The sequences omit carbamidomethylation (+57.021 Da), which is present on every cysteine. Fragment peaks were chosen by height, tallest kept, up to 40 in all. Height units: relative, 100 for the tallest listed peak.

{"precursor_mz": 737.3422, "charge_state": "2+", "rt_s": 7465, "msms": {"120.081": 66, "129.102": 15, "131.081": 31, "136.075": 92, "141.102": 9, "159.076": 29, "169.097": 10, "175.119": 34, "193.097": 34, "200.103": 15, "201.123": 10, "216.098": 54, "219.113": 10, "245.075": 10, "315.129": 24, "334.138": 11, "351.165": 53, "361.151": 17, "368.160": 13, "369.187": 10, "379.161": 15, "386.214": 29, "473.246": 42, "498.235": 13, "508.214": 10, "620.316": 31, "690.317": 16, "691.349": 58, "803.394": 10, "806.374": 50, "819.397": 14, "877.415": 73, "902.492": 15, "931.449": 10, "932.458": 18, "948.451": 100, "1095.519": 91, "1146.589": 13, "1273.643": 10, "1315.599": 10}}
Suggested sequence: SAGYFAADAFSPNR - secure, 99%
Elemental formula: C66H92N18O21; Monoisotopic mass: 1472.6684 Da; Share of listed intensity explained: 79%; Cleavages seen: 11 of 13; Neutral mass: 1472.670 Da; Termini: one end was not made by the enzyme; Residues whose order the peaks leave open: S1-A2, P12-N13
Identified fragments: 948.451 = y9; 136.075 = immonium Y; 1095.519 = y10; 877.415 = y8; 120.081 = immonium F; 691.349 = y6; 216.098 = b3; 351.165 = a4; 806.374 = y7; 473.246 = y4; 175.119 = y1; 131.081 = a2; 620.316 = y5; 159.076 = b2; 386.214 = y3; 361.151 = b4-H2O; 379.161 = b4; 368.160 = internal GYF; 334.138 = internal DAF; 508.214 = b5-H2O; 219.113 = internal FA; 369.187 = y3-NH3; 1315.599 = y12

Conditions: Conditions of this sample: organism: cyanobacterial consortium (Candidatus Phormidium alkaliphilum with heterotrophic bacteria); material: cell pellet; treatment: 13C-bicarbonate (2% 13C); setting: stirred photobioreactor, 16:8 h light:dark. The peptides result from digestion with trypsin. Measured on Q Exactive (HCD).